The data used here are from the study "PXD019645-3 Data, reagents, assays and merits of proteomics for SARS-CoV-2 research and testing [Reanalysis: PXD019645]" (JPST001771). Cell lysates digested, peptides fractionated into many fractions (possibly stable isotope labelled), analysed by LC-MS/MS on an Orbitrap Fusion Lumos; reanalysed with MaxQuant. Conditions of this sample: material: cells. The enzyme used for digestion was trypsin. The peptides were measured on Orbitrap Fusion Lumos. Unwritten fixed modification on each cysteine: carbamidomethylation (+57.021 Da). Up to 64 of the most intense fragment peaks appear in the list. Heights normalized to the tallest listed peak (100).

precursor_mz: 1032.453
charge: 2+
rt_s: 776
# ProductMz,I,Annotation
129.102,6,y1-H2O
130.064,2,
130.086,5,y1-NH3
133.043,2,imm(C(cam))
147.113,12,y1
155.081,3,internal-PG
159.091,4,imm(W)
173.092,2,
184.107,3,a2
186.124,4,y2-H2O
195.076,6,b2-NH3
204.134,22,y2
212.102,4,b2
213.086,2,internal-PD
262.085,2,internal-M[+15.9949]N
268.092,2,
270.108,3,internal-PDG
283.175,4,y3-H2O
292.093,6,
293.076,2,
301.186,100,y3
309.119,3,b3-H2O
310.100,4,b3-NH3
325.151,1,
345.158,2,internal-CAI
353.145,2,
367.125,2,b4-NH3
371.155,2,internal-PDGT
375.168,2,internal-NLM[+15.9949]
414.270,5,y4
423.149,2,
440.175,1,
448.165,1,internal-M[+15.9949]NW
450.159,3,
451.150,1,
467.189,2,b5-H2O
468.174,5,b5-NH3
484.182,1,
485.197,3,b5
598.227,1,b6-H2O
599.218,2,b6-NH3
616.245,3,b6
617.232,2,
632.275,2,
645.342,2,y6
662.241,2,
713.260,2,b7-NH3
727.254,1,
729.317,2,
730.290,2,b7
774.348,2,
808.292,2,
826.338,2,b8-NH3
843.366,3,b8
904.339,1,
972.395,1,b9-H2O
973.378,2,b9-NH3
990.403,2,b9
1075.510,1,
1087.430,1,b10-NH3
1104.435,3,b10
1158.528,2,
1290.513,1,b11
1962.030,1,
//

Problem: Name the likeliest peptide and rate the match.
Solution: NPDGTMNLM[+15.9949]NWECAIPGK
Conf.: very high

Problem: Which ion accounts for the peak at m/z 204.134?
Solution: m/z 204.134: y2, the last 2 residues (GK), charge 1+.

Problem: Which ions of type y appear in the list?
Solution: y1, y2, y3, y4 and y6.

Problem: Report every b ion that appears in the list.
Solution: b2, b5, b6, b7, b8, b9, b10 and b11.